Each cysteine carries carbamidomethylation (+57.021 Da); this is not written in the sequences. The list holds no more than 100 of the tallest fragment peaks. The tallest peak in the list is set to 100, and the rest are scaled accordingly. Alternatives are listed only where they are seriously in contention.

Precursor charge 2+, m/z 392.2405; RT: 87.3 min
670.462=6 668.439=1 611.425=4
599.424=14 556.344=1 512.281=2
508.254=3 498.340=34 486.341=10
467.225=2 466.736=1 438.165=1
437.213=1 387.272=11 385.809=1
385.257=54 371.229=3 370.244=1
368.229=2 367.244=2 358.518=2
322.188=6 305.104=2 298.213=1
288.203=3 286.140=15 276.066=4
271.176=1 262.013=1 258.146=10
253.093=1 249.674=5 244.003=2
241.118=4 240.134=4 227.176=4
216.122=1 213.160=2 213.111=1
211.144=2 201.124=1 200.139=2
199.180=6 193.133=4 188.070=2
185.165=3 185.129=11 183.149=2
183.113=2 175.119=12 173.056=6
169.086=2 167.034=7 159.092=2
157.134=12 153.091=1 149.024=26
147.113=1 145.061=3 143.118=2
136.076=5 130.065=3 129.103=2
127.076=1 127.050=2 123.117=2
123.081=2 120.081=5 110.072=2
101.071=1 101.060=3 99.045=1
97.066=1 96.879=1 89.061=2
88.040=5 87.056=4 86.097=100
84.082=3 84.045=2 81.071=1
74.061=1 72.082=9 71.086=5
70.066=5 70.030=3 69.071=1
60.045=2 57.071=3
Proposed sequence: DGLLPLR
Probability: 0.70
Interpreted peaks: 175.119: y1, 288.203: y2, 385.257: y3, 498.340: y4, 249.674: y4++, 611.425: y5, 173.056: b2, 286.140: b3, 271.176: y2-NH3, 367.244: y3-H2O, 368.229: y3-NH3, 88.040: a1, 145.061: a2, 258.146: a3, 183.149: int LP-CO, 199.180: int LL-CO, 211.144: int LP, 227.176: int LL, 70.066: immonium P, 86.097: immonium L/I

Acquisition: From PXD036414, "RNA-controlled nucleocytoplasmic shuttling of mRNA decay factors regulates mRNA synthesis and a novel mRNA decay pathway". Source organism: Saccharomyces cerevisiae. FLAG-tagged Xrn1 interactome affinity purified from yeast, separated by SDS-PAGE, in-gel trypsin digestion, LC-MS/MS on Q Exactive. Sample conditions: treatment: anti-FLAG pull-down (bait Xrn1-FLAG); extract: SDS-PAGE in-gel tryptic digest. The protease used was trypsin. The peptide ions were fragmented by HCD; the mass spectrometer was Q Exactive.